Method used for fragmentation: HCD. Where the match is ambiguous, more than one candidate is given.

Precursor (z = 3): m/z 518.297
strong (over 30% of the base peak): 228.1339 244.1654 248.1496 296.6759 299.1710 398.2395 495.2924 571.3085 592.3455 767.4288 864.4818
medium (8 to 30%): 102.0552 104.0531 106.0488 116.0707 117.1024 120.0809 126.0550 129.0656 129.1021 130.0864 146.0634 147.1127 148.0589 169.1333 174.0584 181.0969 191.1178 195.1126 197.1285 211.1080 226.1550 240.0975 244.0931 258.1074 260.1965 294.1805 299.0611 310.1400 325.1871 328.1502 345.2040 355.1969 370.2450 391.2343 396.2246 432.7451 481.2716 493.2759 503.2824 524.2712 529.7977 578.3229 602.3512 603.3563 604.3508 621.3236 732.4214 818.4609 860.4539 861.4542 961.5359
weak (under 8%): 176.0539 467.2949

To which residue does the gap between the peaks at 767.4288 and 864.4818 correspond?
The two peaks differ by 97.0530; this matches proline (P), residue mass 97.0528.

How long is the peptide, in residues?
15 residues.

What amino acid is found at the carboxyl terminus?
Lysine (K).

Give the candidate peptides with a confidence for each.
{"VQAVPPPPPVPTEPK": "99%"}

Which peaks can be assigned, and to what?
b5 (495.2924) | b4 (398.2395) | y8 (864.4818) | y5 (571.3085) | y7 (767.4288) | b3 (299.1710) | y2 (244.1654) | b6 (592.3455) | b2 (228.1339) | internal-QAVP (396.2246) | y1 (147.1127) | internal-PPVPTE (621.3236) | immonium E (102.0552) | y1-H2O (129.1021) | y9 (961.5359) | internal-PTE (328.1502) | y8^2+ (432.7451) | internal-PTE-H2O (310.1400) | y9^2+ (481.2716) | y1-NH3 (130.0864) | internal-PVPTE (524.2712) | y3-H2O (355.1969) | internal-VPP (294.1805) | internal-PP (195.1126) | internal-VP-CO (169.1333) | a4 (370.2450) | internal-VP (197.1285) | y10^2+ (529.7977) | internal-VPPP (391.2343) | y11^2+ (578.3229) | b2-NH3 (211.1080) | y2-H2O (226.1550) | a5 (467.2949)

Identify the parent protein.
Splicing factor 3A subunit 1 (SF3A1, Q15459), residues 6 to 20.

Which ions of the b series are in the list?
b2, b3, b4, b5 and b6.